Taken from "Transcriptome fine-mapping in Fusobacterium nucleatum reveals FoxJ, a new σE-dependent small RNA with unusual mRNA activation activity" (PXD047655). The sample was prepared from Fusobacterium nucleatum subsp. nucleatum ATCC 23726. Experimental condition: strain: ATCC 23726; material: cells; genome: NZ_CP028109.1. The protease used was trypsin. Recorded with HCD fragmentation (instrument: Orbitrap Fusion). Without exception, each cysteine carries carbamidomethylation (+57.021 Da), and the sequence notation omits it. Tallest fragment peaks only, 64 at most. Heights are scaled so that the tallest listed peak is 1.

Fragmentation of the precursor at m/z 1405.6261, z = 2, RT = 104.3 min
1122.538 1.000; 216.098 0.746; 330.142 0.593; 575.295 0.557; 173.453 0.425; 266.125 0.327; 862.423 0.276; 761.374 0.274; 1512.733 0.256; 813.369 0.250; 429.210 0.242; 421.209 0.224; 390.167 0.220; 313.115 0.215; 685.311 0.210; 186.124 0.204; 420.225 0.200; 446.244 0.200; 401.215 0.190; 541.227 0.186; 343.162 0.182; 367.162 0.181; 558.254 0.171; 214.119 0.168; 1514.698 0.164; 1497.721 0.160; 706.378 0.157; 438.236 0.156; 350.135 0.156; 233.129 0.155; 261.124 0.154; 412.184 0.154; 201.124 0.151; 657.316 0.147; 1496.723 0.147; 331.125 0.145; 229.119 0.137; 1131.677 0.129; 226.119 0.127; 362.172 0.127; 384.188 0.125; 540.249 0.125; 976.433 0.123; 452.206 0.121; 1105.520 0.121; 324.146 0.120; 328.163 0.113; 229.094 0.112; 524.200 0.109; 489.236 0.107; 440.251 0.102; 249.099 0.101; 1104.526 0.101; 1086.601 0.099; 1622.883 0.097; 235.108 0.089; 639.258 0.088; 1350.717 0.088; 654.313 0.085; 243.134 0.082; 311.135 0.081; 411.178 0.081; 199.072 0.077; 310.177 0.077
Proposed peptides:
1) TNNVELSFDFEGGYDPYTWHQYK [confident, 99%]
Modifications: none
Calculated mass: 2809.2296 Da
Mass error: +2.9 ppm
Explained intensity: 69%
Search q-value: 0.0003
Neutral mass: 2809.238 Da
Stretches of unproven order: T1-N2, L6-D15, P16-Y17, Y22-K23
Annotated peaks: 186.12 is internal NV-CO, 199.07 is b2-NH3, 201.12 is internal LS, 214.12 is internal NV, 216.10 is b2, 229.09 is internal NN, 229.12 is internal VE, 233.13 is internal PY-CO, 235.11 is internal SF, 243.13 is internal EL, 261.12 is internal PY, 266.13 is internal HQ, 310.18 is y2, 313.12 is b3-NH3, 324.15 is internal WH, 328.16 is internal NNV, 330.14 is b3, 343.16 is internal NVE, 350.14 is internal SFD, 362.17 is internal PYT, 401.22 is a4, 412.18 is b4-NH3, 420.23 is y3-H2O, 421.21 is y3-NH3, 429.21 is b4, 438.24 is y3, 452.21 is internal WHQ, 541.23 is b5-NH3, 558.25 is b5, 575.30 is y4, 654.31 is b6-NH3, 685.31 is internal PYTWH, 761.37 is y5, 813.37 is internal PYTWHQ, 862.42 is y6, 1104.53 is y8-H2O, 1105.52 is y8-NH3, 1122.54 is y8